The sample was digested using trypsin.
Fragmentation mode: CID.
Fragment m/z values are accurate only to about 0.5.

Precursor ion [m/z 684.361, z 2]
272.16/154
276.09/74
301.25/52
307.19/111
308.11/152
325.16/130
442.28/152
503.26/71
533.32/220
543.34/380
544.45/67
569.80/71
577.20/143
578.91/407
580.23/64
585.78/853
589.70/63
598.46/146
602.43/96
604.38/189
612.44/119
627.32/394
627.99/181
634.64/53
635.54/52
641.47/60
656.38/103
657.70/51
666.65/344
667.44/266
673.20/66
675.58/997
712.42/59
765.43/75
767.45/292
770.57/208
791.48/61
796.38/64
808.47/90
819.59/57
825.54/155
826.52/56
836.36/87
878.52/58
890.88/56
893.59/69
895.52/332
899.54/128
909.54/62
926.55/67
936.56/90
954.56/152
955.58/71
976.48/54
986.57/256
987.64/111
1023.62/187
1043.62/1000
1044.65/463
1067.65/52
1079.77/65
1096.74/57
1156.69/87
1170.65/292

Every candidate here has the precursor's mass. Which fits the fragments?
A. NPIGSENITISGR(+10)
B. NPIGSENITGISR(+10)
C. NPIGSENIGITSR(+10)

B
Count of matched b and y ions: 15 for A, 17 for B and 15 for C.

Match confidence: 0.99
Assignments: 272.16 (y2); 307.19 (b3-H2O); 308.11 (b3-NH3); 325.16 (b3); 442.28 (y4); 543.34 (y5); 544.45 (y5 isotope); 578.91 (y11^2); 580.23 (b6-H2O); 598.46 (b6); 627.32 (y12^2); 656.38 (y6); 675.58 (precursor-H2O^2); 712.42 (b7); 770.57 (y7); 808.47 (b8-NH3); 825.54 (b8); 826.52 (b8 isotope); 899.54 (y8); 909.54 (b9-NH3); 926.55 (b9); 986.57 (y9); 987.64 (y9 isotope); 1043.62 (y10); 1044.65 (y10 isotope); 1079.77 (b11-NH3); 1096.74 (b11); 1156.69 (y11)